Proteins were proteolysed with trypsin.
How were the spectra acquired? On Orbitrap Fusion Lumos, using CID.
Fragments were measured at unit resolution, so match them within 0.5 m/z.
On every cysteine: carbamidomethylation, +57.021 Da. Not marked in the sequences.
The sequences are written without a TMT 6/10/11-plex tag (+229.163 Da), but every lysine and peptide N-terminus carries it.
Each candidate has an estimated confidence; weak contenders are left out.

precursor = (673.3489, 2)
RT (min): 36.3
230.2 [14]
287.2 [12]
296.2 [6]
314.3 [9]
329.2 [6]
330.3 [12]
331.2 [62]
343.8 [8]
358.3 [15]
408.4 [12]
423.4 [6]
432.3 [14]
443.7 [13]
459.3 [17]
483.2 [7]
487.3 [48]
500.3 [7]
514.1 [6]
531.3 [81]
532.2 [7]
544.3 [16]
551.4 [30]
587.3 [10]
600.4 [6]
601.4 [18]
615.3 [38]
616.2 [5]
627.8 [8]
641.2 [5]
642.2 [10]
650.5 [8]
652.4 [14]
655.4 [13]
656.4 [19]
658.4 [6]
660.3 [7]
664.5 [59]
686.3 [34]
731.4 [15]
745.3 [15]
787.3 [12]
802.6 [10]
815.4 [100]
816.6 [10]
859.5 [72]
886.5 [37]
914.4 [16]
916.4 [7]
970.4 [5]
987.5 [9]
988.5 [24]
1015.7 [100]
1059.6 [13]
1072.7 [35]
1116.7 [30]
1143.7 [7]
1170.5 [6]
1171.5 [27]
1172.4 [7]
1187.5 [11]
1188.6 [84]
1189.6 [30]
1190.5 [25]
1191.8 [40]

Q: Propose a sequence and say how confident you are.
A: GAEGAAEAEGVR
Posterior probability: 99%

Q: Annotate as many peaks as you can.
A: y3 331.2; y5 531.3; y6 660.3; y7 731.4; y8 802.6; y9 859.5; y10 988.5; y11 1059.6; b1 287.2; b2 358.3; b3 487.3; b4 544.3; b5 615.3; b6 686.3; b7 815.4; b8 886.5; b11 1171.5; y3-NH3 314.3; y10-H2O 970.4; a2 330.3; a3 459.3; a6 658.4; a11 1143.7; p-H2O 2+ 664.5; y5 13C 532.2; b5 13C 616.2; b7 13C 816.6; b11 13C 1172.4

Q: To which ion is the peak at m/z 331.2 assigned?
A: You are looking at y3 at m/z 331.2, which corresponds to the last 3 residues (GVR), charge 1+.

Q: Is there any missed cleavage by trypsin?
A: None present.